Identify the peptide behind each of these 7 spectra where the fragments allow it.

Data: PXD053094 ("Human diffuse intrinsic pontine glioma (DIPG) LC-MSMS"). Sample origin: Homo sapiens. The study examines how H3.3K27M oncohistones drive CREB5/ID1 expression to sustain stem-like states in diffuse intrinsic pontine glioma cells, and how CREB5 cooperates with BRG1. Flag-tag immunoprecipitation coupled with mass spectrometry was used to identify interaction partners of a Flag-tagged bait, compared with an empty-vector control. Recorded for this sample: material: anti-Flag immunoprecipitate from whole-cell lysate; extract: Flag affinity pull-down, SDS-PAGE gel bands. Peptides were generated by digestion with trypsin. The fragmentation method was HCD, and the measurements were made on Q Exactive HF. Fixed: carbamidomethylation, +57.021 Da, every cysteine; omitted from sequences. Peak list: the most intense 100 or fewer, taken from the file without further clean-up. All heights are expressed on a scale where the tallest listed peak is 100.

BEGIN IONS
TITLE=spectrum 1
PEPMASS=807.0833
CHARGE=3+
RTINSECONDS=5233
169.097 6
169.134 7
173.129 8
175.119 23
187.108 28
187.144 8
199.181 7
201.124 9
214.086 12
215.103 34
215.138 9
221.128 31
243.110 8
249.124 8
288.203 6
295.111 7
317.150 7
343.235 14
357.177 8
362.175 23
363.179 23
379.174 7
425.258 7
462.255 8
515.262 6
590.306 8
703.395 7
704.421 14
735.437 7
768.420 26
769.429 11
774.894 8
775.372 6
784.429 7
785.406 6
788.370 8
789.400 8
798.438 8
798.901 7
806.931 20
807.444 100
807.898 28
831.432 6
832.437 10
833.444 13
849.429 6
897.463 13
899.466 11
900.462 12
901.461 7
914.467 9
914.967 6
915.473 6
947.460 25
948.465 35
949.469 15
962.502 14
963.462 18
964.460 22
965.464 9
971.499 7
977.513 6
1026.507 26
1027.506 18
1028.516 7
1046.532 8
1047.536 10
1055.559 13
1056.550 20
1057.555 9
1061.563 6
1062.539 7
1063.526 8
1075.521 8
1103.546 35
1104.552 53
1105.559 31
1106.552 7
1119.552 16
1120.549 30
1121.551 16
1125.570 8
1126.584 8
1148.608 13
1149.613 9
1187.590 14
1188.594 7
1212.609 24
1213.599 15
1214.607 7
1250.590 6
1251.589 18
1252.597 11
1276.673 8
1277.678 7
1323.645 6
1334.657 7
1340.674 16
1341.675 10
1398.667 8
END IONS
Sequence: VDYTLSSSLLQSVEEPM(+15.99)VHLR - high, 99%
Mods: oxidation on M17
Mass error: +7.4 ppm
Source protein: COMM domain-containing protein 4 (COMMD4, Q9H0A8)
Residues: 138-158
Marked peaks:
| m/z | ion |
|---|---|
| 175.119 | y(1)+ |
| 187.108 | a(2)+ |
| 215.103 | b(2)+ |
| 288.203 | y(2)+ |
| 425.258 | y(3)+ |
| 704.421 | y(6)-CH4SO+ |
| 768.420 | y(6)+ |
| 769.429 | y(6)+ isotope |
| 897.463 | y(7)+ |
| 914.467 | y(16)++ |
| 914.967 | y(16)++ isotope |
| 915.473 | y(16)++ 2nd isotope |
| 948.465 | b(9)-H2O+ |
| 949.469 | b(9)-H2O+ isotope |
| 962.502 | y(17)-NH3++ |
| 1026.507 | y(8)+ |
| 1027.506 | y(8)+ isotope |
| 1028.516 | y(8)+ 2nd isotope |
| 1061.563 | b(10)-H2O+ |
| 1125.570 | y(9)+ |
| 1148.608 | y(10)-CH4SO+ |
| 1149.613 | y(10)-CH4SO+ isotope |
| 1212.609 | y(10)+ |
| 1276.673 | y(11)-CH4SO+ |
| 1277.678 | y(11)-CH4SO+ isotope |
| 1323.645 | y(11)-NH3+ |
| 1340.674 | y(11)+ |
| 1341.675 | y(11)+ isotope |

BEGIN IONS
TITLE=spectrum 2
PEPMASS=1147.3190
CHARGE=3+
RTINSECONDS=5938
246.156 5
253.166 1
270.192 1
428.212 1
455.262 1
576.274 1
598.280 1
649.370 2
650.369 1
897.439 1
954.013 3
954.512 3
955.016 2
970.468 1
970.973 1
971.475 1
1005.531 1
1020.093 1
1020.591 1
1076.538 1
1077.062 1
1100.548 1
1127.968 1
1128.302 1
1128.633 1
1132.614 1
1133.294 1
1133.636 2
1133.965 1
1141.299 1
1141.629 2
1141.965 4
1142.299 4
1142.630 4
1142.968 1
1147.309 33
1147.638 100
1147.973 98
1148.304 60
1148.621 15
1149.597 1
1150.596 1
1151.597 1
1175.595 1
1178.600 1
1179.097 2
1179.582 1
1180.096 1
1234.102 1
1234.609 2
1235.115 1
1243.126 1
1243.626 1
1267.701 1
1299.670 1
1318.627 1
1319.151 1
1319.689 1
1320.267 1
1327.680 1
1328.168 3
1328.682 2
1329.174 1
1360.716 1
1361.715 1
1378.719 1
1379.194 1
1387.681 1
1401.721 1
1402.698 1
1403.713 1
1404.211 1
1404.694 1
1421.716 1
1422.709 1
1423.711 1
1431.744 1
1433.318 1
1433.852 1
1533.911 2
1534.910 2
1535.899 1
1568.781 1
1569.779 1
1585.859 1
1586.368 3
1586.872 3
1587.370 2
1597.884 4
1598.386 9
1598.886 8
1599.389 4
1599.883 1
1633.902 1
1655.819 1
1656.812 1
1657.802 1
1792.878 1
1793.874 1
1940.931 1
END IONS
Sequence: LRPLVQAELSVLVDVLHRPELLFPENTDAR - fairly high, 90%
Mods: none
Mass error: +10.6 ppm
Source protein: Inositol 1,4,5-trisphosphate-gated calcium channel ITPR1 (ITPR1, Q14643)
Residues: 1624-1653
Marked peaks:
| m/z | ion |
|---|---|
| 246.156 | y(2)+ |
| 253.166 | b(2)-NH3+ |
| 270.192 | b(2)+ |
| 428.212 | VQAE internal |
| 576.274 | y(5)+ |
| 954.013 | y(16)++ |
| 954.512 | y(16)++ isotope |
| 955.016 | y(16)++ 2nd isotope |
| 1020.093 | b(18)++ |
| 1020.591 | b(18)++ isotope |
| 1141.299 | precursor-H2O+++ |
| 1141.629 | precursor-NH3+++ |
| 1141.965 | precursor-NH3+++ isotope |
| 1142.299 | precursor-NH3+++ 2nd isotope |
| 1142.630 | precursor-NH3+++ 3rd isotope |
| 1147.309 | precursor+++ |
| 1147.638 | precursor+++ isotope |
| 1147.973 | precursor+++ 2nd isotope |
| 1148.304 | precursor+++ 3rd isotope |
| 1175.595 | y(10)+ |
| 1401.721 | y(12)+ |
| 1533.911 | b(14)+ |
| 1534.910 | b(14)+ isotope |
| 1585.859 | y(28)++ |
| 1586.368 | y(28)++ isotope |
| 1586.872 | y(28)++ 2nd isotope |
| 1587.370 | y(28)++ 3rd isotope |
| 1597.884 | b(28)++ |
| 1598.386 | b(28)++ isotope |
| 1598.886 | b(28)++ 2nd isotope |
| 1599.389 | b(28)++ 3rd isotope |

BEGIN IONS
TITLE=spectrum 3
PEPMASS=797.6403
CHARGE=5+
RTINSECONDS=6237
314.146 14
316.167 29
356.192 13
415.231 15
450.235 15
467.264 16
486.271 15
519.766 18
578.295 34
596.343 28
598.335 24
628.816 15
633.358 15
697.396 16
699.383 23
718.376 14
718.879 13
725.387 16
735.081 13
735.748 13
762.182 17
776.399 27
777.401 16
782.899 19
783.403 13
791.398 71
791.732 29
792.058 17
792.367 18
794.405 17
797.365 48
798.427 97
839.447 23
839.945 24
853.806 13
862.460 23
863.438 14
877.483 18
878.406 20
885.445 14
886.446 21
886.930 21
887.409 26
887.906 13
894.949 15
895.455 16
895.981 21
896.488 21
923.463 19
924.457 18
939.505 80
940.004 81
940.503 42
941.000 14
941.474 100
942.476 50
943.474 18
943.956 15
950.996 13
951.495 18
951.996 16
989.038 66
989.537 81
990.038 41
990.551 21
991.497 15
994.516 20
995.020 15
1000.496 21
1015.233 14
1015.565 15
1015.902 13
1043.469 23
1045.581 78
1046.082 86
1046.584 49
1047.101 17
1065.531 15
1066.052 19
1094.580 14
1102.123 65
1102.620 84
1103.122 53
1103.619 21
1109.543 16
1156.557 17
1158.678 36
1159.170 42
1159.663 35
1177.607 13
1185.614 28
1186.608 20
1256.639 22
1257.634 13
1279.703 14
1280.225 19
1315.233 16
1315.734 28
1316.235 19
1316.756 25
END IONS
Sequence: EPLQQPTFPFAVANQLLLVSLLEHLSHVHEPNPLR - high, 99%
Mods: none
Mass error: +5.8 ppm
Source protein: Eukaryotic translation initiation factor 2-alpha kinase 1 (EIF2AK1, Q9BQI3)
Residues: 52-86
Marked peaks:
| m/z | ion |
|---|---|
| 314.146 | ANQ internal |
| 316.167 | PFA internal |
| 356.192 | NQL internal |
| 415.231 | PFAV internal |
| 450.235 | b(4)-H2O+ |
| 467.264 | PLQQ internal |
| 486.271 | PFAVA internal |
| 578.295 | b(5)-H2O+ |
| 596.343 | y(5)+ |
| 697.396 | y(18)+++ |
| 718.376 | y(12)++ |
| 718.879 | y(12)++ isotope |
| 725.387 | y(6)+ |
| 735.081 | y(19)+++ |
| 776.399 | b(7)-H2O+ |
| 777.401 | b(7)-H2O+ isotope |
| 782.899 | y(13)++ |
| 783.403 | y(13)++ isotope |
| 794.405 | b(7)+ |
| 839.447 | y(14)++ |
| 839.945 | y(14)++ isotope |
| 862.460 | y(7)+ |
| 895.981 | y(15)++ |
| 896.488 | y(15)++ isotope |
| 923.463 | b(8)-H2O+ |
| 939.505 | y(16)++ |
| 940.004 | y(16)++ isotope |
| 940.503 | y(16)++ 2nd isotope |
| 941.000 | y(16)++ 3rd isotope |
| 941.474 | b(8)+ |
| 942.476 | b(8)+ isotope |
| 943.474 | b(8)+ 2nd isotope |
| 989.038 | y(17)++ |
| 989.537 | y(17)++ isotope |
| 990.038 | y(17)++ 2nd isotope |
| 1015.233 | y(27)+++ |
| 1015.565 | y(27)+++ isotope |
| 1015.902 | y(27)+++ 2nd isotope |
| 1045.581 | y(18)++ |
| 1046.082 | y(18)++ isotope |
| 1046.584 | y(18)++ 2nd isotope |
| 1102.123 | y(19)++ |
| 1102.620 | y(19)++ isotope |
| 1103.122 | y(19)++ 2nd isotope |
| 1103.619 | y(19)++ 3rd isotope |
| 1158.678 | y(20)++ |
| 1159.170 | y(20)++ isotope |
| 1159.663 | y(20)++ 2nd isotope |
| 1185.614 | b(10)+ |
| 1186.608 | b(10)+ isotope |
| 1256.639 | b(11)+ |
| 1257.634 | b(11)+ isotope |
| 1279.703 | y(22)++ |
| 1315.233 | y(23)++ |
| 1315.734 | y(23)++ isotope |
| 1316.235 | y(23)++ 2nd isotope |

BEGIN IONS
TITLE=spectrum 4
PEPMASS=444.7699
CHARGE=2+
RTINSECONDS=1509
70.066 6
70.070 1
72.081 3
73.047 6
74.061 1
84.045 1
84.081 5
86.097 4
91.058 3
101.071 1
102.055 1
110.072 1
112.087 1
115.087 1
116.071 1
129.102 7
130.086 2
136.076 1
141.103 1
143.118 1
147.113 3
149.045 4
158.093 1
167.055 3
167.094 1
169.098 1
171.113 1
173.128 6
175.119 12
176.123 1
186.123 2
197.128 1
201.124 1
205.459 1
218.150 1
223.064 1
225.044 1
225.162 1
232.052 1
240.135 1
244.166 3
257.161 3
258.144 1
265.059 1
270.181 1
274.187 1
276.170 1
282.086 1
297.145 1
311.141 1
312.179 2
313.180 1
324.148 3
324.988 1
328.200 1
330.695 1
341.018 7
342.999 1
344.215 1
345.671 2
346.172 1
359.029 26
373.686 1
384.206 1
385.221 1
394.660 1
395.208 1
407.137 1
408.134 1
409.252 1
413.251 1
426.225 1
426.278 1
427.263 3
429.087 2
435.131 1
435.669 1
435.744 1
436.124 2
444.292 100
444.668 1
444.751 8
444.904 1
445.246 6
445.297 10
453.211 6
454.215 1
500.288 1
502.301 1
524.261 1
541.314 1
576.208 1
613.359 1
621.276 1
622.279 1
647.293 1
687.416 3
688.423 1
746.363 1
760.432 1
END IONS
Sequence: KFLEVPR - medium, 75%; else KFLEPVR - very low, 15%
Two adjacent residues could be the other way round.
Marked peaks (top candidate):
| m/z | ion |
|---|---|
| 70.066 | Imm-P |
| 72.081 | Imm-V |
| 84.045 | Imm-E-H2O |
| 84.081 | Imm-K-NH3 |
| 86.097 | Imm-L/I |
| 102.055 | Imm-E |
| 112.087 | Imm-R-NH3 |
| 158.093 | y(1)-NH3+ |
| 175.119 | y(1)+ |
| 176.123 | y(1)+ isotope |
| 276.170 | b(2)+ |
| 500.288 | y(4)+ |
| 613.359 | y(5)+ |
| 760.432 | y(6)+ |

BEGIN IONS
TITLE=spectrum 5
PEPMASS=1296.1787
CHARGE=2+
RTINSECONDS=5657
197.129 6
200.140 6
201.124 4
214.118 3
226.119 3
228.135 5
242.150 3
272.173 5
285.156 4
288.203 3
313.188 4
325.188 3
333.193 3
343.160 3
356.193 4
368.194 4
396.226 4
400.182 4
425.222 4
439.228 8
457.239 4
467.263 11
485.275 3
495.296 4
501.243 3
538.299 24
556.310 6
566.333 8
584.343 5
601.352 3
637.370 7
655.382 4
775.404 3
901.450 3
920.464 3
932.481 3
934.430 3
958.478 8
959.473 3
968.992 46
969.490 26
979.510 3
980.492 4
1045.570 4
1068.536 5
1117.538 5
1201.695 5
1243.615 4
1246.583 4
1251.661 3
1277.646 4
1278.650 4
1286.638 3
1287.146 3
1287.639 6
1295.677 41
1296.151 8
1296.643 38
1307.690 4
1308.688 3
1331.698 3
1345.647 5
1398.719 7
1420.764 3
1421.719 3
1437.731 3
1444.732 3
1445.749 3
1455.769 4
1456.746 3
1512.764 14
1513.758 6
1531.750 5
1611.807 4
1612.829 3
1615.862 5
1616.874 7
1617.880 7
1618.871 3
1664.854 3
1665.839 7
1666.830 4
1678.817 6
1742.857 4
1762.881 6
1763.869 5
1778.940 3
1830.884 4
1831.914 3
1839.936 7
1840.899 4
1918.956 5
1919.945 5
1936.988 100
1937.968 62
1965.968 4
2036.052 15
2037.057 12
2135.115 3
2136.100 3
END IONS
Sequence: AAAAATVVPPMVGGPPFVGPVGFGPGDR - high, 99%
Mods: none
Mass error: +2.4 ppm
Source protein: RNA-binding protein 42 (RBM42, Q9BTD8)
Residues: 103-130
Marked peaks:
| m/z | ion |
|---|---|
| 197.129 | VP internal |
| 201.124 | TV internal |
| 214.118 | b(3)+ |
| 285.156 | b(4)+ |
| 356.193 | b(5)+ |
| 425.222 | VPPM internal |
| 439.228 | b(6)-H2O+ |
| 457.239 | b(6)+ |
| 501.243 | y(5)+ |
| 538.299 | b(7)-H2O+ |
| 556.310 | b(7)+ |
| 637.370 | b(8)-H2O+ |
| 655.382 | b(8)+ |
| 901.450 | y(9)+ |
| 920.464 | y(19)++ |
| 958.478 | y(10)+ |
| 959.473 | y(10)+ isotope |
| 968.992 | y(20)++ |
| 969.490 | y(20)++ isotope |
| 1251.661 | y(27)-H2O++ |
| 1398.719 | y(14)+ |
| 1437.731 | y(15)-H2O+ |
| 1512.764 | y(16)+ |
| 1513.758 | y(16)+ isotope |
| 1611.807 | y(17)+ |
| 1615.862 | b(18)-H2O+ |
| 1616.874 | b(18)-H2O+ isotope |
| 1617.880 | b(18)-H2O+ 2nd isotope |
| 1618.871 | b(18)-H2O+ 3rd isotope |
| 1742.857 | y(18)+ |
| 1839.936 | y(19)+ |
| 1918.956 | y(20)-H2O+ |
| 1919.945 | y(20)-H2O+ isotope |
| 1936.988 | y(20)+ |
| 2036.052 | y(21)+ |
| 2037.057 | y(21)+ isotope |
| 2135.115 | y(22)+ |
| 2136.100 | y(22)+ isotope |

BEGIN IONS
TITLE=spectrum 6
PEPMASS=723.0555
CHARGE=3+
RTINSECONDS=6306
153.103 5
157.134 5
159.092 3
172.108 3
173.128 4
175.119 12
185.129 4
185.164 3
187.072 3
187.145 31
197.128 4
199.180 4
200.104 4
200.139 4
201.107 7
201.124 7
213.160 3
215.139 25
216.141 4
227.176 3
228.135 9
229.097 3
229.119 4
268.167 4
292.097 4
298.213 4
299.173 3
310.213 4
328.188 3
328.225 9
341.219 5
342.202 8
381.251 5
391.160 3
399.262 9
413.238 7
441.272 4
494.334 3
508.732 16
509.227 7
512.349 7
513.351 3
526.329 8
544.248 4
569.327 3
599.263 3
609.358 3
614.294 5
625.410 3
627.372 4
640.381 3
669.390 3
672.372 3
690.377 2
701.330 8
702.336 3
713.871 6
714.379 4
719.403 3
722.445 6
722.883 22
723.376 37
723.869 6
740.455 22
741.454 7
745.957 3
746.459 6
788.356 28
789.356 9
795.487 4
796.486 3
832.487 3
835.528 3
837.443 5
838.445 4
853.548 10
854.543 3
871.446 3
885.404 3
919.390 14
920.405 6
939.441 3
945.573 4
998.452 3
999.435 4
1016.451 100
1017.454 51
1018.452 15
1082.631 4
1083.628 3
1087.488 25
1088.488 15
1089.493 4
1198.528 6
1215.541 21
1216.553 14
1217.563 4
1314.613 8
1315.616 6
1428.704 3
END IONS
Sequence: TLLAILDIVQAPMSSYFER - high, 99%
Mods: none
Mass error: +2.4 ppm
Source protein: Inositol 1,4,5-trisphosphate-gated calcium channel ITPR2 (ITPR2, Q14571)
Residues: 888-906
Marked peaks:
| m/z | ion |
|---|---|
| 157.134 | LA-CO internal |
| 172.108 | QA-CO internal |
| 175.119 | y(1)+ |
| 185.129 | LA internal |
| 185.164 | IV-CO internal |
| 187.145 | a(2)+ |
| 197.128 | b(2)-H2O+ |
| 199.180 | LL-CO internal |
| 200.104 | QA internal |
| 200.139 | VQ-CO internal |
| 201.124 | LD-CO internal |
| 213.160 | IV internal |
| 215.139 | b(2)+ |
| 216.141 | b(2)+ isotope |
| 227.176 | LL internal |
| 228.135 | VQ internal |
| 229.119 | LD internal |
| 298.213 | LLA internal |
| 299.173 | VQA internal |
| 310.213 | b(3)-H2O+ |
| 328.188 | DIV internal |
| 328.225 | b(3)+ |
| 341.219 | IVQ internal |
| 342.202 | ILD internal |
| 381.251 | b(4)-H2O+ |
| 399.262 | b(4)+ |
| 413.238 | AILD internal |
| 441.272 | LDIV internal |
| 494.334 | b(5)-H2O+ |
| 508.732 | y(8)++ |
| 512.349 | b(5)+ |
| 513.351 | b(5)+ isotope |
| 544.248 | y(9)++ |
| 599.263 | y(10)-H2O++ |
| 614.294 | y(4)+ |
| 701.330 | y(5)+ |
| 702.336 | y(5)+ isotope |
| 740.455 | b(7)+ |
| 741.454 | b(7)+ isotope |
| 788.356 | y(6)+ |
| 789.356 | y(6)+ isotope |
| 835.528 | b(8)-H2O+ |
| 853.548 | b(8)+ |
| 919.390 | y(7)+ |
| 998.452 | y(8)-H2O+ |
| 999.435 | y(8)-NH3+ |
| 1016.451 | y(8)+ |
| 1017.454 | y(8)+ isotope |
| 1018.452 | y(8)+ 2nd isotope |
| 1087.488 | y(9)+ |
| 1088.488 | y(9)+ isotope |
| 1089.493 | y(9)+ 2nd isotope |
| 1198.528 | y(10)-NH3+ |
| 1215.541 | y(10)+ |
| 1216.553 | y(10)+ isotope |
| 1217.563 | y(10)+ 2nd isotope |
| 1314.613 | y(11)+ |
| 1315.616 | y(11)+ isotope |

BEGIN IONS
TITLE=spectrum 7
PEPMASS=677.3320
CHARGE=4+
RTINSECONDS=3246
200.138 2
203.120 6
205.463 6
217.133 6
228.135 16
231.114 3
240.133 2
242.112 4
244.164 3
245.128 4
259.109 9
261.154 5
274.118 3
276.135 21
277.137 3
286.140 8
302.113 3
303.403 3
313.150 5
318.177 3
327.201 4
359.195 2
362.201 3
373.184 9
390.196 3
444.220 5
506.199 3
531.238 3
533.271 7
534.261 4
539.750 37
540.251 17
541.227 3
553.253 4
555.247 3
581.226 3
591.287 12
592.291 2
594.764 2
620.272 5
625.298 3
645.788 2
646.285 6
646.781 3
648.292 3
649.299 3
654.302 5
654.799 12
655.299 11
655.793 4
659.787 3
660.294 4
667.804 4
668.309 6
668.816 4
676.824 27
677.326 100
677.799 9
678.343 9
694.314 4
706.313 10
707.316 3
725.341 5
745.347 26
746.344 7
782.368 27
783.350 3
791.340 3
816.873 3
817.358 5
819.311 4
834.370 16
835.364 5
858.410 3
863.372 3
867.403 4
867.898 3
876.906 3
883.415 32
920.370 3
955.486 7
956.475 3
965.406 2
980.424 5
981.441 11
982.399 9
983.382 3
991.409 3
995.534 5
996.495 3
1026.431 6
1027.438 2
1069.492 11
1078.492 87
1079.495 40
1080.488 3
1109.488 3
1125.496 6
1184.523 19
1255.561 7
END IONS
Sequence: SPGAPSAGEAEARPSPSTTPLPDSSPSR - fairly high, 90%
Mods: none
Mass error: +3.6 ppm
Source protein: NHS-like protein 1 (NHSL1, Q5SYE7)
Residues: 1167-1194
Marked peaks:
| m/z | ion |
|---|---|
| 242.112 | b(3)+ |
| 245.128 | y(2)-NH3+ |
| 313.150 | b(4)+ |
| 373.184 | y(7)++ |
| 533.271 | y(5)+ |
| 591.287 | b(13)++ |
| 625.298 | b(8)+ |
| 648.292 | y(6)+ |
| 649.299 | y(6)+ isotope |
| 677.326 | precursor++++ |
| 745.347 | y(7)+ |
| 746.344 | y(7)+ isotope |
| 816.873 | b(18)-H2O++ |
| 867.403 | b(19)-H2O++ |
| 867.898 | b(19)-H2O++ isotope |
| 955.486 | y(9)+ |